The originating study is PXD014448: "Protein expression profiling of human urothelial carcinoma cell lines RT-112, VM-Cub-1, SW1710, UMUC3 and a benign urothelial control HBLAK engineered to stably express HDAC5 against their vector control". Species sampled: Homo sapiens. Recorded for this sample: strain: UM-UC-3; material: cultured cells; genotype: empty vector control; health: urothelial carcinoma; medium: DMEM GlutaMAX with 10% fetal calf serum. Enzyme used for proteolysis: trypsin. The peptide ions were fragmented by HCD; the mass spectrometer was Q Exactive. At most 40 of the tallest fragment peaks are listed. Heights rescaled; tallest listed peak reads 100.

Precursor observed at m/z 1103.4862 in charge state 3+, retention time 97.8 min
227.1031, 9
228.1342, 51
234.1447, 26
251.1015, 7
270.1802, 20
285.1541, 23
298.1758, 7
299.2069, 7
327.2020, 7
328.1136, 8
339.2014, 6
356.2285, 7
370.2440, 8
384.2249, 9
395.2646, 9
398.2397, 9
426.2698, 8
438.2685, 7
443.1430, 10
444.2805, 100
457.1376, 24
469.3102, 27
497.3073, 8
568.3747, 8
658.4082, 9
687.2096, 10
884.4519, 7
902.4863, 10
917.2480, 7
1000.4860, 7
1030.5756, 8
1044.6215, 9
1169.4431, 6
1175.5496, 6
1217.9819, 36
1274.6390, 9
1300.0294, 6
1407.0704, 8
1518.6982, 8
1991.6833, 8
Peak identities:
y2 +SK 234.1447
y4 +PL 444.2805
y6 +TL 658.4082
y8 +ED 902.4863
y9 +K 1030.5756
y11 +ED 1274.6390
y13 +ED 1518.6982
y20 2+ 1169.4431
y21 2+ +P 1217.9819
b3 +GGL 228.1342
b4 +V 327.2020
b5 +G 384.2249
b6 +L 497.3073
y4-H2O 426.2698
y5-H2O 2+ 270.1802
a4 299.2069
a5 356.2285
a6 469.3102
internal-PLS 298.1758
internal-PDD 328.1136
internal-PDDD 443.1430
internal-PDDDED 687.2096
Matches: {"GGLVGLVDYPDDDEDDDEDEDKEDTLPLSK": "90%"}
Chemical formula: C138H210N32O62
Matched intensity: 70%
Backbone bonds with an ion: 13 of 29
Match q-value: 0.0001
From protein: Serine/threonine-protein phosphatase 4 regulatory subunit 3A (PPP4R3A, Q6IN85)
Location: 798-827
Organism: Homo sapiens
Order not fixed by the main ion series: G1-L3, V7-Y9, D11-D17, E18-D19, E20-D21, E23-D24, T25-L26, P27-L28, S29-K30